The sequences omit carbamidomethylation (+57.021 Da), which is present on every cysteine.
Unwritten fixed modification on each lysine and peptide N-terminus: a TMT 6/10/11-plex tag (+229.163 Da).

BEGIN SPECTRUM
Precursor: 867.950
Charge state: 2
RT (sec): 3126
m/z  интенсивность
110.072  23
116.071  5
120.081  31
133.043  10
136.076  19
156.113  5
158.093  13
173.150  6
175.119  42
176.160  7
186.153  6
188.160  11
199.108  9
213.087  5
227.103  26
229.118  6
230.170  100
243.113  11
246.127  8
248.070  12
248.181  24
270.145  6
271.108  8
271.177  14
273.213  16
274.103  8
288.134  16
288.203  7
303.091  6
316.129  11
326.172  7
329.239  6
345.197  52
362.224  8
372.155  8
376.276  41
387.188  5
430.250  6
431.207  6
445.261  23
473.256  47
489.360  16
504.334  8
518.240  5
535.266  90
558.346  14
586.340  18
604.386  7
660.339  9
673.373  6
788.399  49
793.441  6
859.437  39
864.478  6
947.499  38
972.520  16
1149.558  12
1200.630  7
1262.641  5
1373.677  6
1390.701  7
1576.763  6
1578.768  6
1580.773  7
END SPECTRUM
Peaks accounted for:
| m/z | ion |
|---|---|
| 175.119 | y1 +R |
| 288.203 | y2 +L |
| 535.266 | y4 +SC |
| 947.499 | y8 |
| 1149.558 | y10 +SD |
| 1262.641 | y11 +I |
| 1390.701 | y12 +Q |
| 345.197 | b1 +D |
| 473.256 | b2 +Q |
| 586.340 | b3 +I |
| 673.373 | b4 +S |
| 788.399 | b5 +D |
| 859.437 | b6 +A |
| 972.520 | b7 +I |
| 1200.630 | b9 +LD |
| 158.093 | y1-NH3 |
| 271.177 | y2-NH3 |
| 431.207 | y3-NH3 |
| 518.240 | y4-NH3 |
| 1373.677 | y12-NH3 |
| 445.261 | a2 |
| 558.346 | a3 |
| 229.118 | internal LD |
| 248.070 | internal SC |
| 274.103 | internal SDA |
| 387.188 | internal ISDA |
| 133.043 | imm(C(cam)) |
| 230.170 | whole tag |
Assignment: DQISDAILDSCLR
Confidence: very strong, 99%
PTMs: only the fixed ones | Intensity explained: 62% | Backbone bonds with an ion: 10 of 12 | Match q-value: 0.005 | Protein: S-adenosylmethionine synthase (MAT, Q9GN14) | Taxon: Plasmodium falciparum | Neutral mass: 1733.885 Da | Specificity: one end was not made by the enzyme | Order not shown by the fragments: L8-D9, S10-C11

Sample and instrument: The material is from Plasmodium falciparum. Target deconvolution of the antimalarial compound SC83288 in live Plasmodium falciparum using isothermal dose-response mass spectrometry cellular thermal shift assay (ITDR-MS-CETSA). Cells were treated with a 10-point drug concentration range plus DMSO, heated at one of four temperatures (37, 50, 55, 60 °C), and the dose series was multiplexed by TMT labelling and split into 20 high-pH fractions per temperature. The enzyme used for digestion was trypsin. Data were collected with HCD fragmentation on Q Exactive.